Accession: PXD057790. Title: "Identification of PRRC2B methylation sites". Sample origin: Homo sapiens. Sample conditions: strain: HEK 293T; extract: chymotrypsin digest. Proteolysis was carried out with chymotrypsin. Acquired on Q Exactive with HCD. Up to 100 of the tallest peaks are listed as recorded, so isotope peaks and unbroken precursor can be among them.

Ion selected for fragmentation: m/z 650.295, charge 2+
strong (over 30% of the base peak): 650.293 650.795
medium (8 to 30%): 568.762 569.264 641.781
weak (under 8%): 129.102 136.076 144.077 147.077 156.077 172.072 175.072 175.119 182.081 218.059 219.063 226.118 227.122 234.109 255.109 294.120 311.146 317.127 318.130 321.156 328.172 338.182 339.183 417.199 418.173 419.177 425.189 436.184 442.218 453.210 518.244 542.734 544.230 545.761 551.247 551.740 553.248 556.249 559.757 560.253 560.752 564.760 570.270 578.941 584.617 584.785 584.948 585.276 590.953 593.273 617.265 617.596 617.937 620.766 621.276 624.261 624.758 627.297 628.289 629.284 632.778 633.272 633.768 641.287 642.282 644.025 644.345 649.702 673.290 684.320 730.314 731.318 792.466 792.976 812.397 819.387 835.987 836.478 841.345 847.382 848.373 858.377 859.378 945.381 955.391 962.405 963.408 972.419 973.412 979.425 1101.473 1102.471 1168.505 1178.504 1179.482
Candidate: NGRNQGGYDRY (confidence 0.99)
Elemental formula: C53H78N20O19
Intensity explained: 78%
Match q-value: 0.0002
Observed mass: 1298.575 Da
Order not shown by the fragments: none
Fragment ions: 182.081 y1, 338.182 y2, 453.210 y3, 673.290 y5, 730.314 y6, 858.377 y7, 972.419 y8, 564.760 y9++, 593.273 y10++, 172.072 b2, 328.172 b3, 442.218 b4, 627.297 b6, 684.320 b7, 847.382 b8, 962.405 b9, 559.757 b10++, 321.156 y2-NH3, 436.184 y3-NH3, 841.345 y7-NH3, 955.391 y8-NH3, 556.249 y9-NH3++, 1168.505 y10-NH3, 311.146 b3-NH3, 425.189 b4-NH3, 553.248 b5-NH3, 945.381 b9-NH3, 1101.473 b10-NH3, 551.247 b10-NH3++, 144.077 a2, 819.387 a8, 641.287 prec-H2O++, 641.781 prec-NH3++, 650.293 prec++, 136.076 imm. Y, 339.183 y2 iso1, 560.253 b10++ iso1, 560.752 b10++ iso2, 642.282 prec-NH3++ iso1, 650.795 prec++ iso1, 731.318 y6 iso1, 859.378 y7 iso1, 963.408 b9 iso1, 1102.471 b10-NH3 iso1